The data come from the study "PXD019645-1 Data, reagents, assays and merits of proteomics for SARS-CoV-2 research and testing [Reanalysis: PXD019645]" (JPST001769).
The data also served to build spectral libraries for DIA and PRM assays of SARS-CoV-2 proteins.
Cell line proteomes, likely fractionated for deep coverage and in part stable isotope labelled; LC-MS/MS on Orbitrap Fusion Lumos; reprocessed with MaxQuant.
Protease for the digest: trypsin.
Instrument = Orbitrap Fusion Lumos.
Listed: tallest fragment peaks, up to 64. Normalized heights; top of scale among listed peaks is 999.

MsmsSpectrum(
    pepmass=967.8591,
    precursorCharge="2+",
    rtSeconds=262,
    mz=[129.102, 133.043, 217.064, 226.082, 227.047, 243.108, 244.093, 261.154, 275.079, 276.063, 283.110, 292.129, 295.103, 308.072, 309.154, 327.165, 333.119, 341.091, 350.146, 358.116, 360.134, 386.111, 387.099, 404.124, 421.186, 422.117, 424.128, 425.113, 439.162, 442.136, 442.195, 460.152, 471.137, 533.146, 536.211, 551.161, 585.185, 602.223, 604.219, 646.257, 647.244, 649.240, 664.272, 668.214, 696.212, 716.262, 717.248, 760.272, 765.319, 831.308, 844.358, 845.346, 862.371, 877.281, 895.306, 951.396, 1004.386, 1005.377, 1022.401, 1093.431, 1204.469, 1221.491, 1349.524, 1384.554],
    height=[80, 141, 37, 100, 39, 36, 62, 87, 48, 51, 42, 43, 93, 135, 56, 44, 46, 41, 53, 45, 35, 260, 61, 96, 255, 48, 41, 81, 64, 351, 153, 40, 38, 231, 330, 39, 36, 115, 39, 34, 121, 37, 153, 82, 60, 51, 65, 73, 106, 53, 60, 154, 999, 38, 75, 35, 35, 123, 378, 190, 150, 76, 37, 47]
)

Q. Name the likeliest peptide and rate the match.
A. ENC[Carbamidomethyl]M[Oxidation]YQAC[Carbamidomethyl]PTQDC[Carbamidomethyl]NK
Probability correct: 99%
Close rivals: none close

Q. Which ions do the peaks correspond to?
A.
862.371	y7
1022.401	y8
536.211	y4
386.111	b3-H2O
421.186	y3
533.146	b4-H2O
1093.431	y9
845.346	y7-NH3
442.195	int PTQD
664.272	y5
1204.469	y10-NH3
133.043	immonium C(cam)
308.072	int C[Carbamidomethyl]M[Oxidation]
1005.377	y8-NH3
647.244	y5-NH3
602.223	int PTQDC[Carbamidomethyl]
765.319	y6
226.082	b2-H2O
404.124	b3
261.154	y2
129.102	y1-H2O
1221.491	y10
895.306	b7-H2O
439.162	int M[Oxidation]YQ
244.093	b2
387.099	b3-NH3
696.212	b5-H2O
844.358	y7-H2O
309.154	int PTQ-H2O
276.063	int DC[Carbamidomethyl]
716.262	int PTQDC[Carbamidomethyl]N
275.079	int NC[Carbamidomethyl]
422.117	int NC[Carbamidomethyl]M[Oxidation]
1384.554	y11
327.165	int PTQ
292.129	int YQ
551.161	b4
471.137	int C[Carbamidomethyl]M[Oxidation]Y
1004.386	y8-H2O
360.134	int QAC[Carbamidomethyl]
646.257	y5-H2O

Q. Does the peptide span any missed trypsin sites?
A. Missed cleavages: none.

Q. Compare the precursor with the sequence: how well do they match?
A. The computed m/z is 967.8604; the error is therefore -1.4 ppm.

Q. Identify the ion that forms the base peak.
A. The ion observed at m/z 862.371 is y7. It represents the last 7 residues (PTQDCNK), charge 1+.